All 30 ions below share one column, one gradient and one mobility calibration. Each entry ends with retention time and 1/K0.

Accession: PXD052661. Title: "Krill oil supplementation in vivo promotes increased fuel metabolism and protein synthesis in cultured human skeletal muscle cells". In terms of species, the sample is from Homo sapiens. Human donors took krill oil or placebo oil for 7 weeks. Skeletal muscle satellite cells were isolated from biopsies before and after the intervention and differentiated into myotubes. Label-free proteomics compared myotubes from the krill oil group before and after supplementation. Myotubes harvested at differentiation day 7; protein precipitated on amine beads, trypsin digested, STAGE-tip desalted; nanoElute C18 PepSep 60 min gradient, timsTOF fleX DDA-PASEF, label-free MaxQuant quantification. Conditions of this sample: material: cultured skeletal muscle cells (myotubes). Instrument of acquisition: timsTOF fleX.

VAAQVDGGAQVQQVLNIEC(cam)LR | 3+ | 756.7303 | 39.8 min | 0.917
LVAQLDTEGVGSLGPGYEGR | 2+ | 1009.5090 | 32.4 min | 1.046
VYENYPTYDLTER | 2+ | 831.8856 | 25.3 min | 0.955
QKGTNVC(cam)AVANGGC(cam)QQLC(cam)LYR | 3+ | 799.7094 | 22.5 min | 0.859
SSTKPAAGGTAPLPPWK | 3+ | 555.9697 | 20.6 min | 0.875
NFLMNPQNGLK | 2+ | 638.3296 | 27.2 min | 0.859
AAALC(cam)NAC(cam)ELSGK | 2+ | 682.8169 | 15.8 min | 0.871
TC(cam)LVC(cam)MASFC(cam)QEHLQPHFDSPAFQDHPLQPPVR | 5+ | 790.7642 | 39.1 min | 0.930
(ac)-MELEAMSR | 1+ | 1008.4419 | 32.6 min | 1.272
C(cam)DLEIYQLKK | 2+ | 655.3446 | 21.3 min | 0.878
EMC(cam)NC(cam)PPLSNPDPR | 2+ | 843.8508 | 18.1 min | 0.935
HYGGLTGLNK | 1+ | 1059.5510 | 11.5 min | 1.274
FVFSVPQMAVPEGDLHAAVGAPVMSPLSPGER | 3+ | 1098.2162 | 52.8 min | 0.987
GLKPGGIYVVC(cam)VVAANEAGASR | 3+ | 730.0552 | 32.6 min | 0.895
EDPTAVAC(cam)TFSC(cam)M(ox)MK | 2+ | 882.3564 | 29.4 min | 0.974
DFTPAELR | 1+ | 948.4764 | 23.0 min | 1.274
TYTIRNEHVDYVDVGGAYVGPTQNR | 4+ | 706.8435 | 25.5 min | 0.883
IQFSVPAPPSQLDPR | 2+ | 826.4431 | 36.9 min | 0.980
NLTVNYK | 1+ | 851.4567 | 13.1 min | 1.225
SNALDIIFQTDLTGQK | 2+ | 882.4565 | 48.7 min | 0.997
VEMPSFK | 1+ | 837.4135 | 22.0 min | 1.211
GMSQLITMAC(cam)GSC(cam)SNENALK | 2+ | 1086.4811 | 33.0 min | 1.090
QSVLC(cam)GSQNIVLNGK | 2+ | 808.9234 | 25.5 min | 0.955
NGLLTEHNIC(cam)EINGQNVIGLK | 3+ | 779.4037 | 34.0 min | 0.915
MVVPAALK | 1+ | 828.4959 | 21.8 min | 1.212
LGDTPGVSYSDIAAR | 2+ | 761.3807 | 25.0 min | 0.934
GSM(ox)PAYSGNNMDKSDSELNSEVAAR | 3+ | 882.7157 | 17.9 min | 0.885
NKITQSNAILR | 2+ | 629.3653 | 12.2 min | 0.856
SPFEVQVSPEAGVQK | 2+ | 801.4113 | 26.6 min | 0.944
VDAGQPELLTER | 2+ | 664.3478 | 21.8 min | 0.881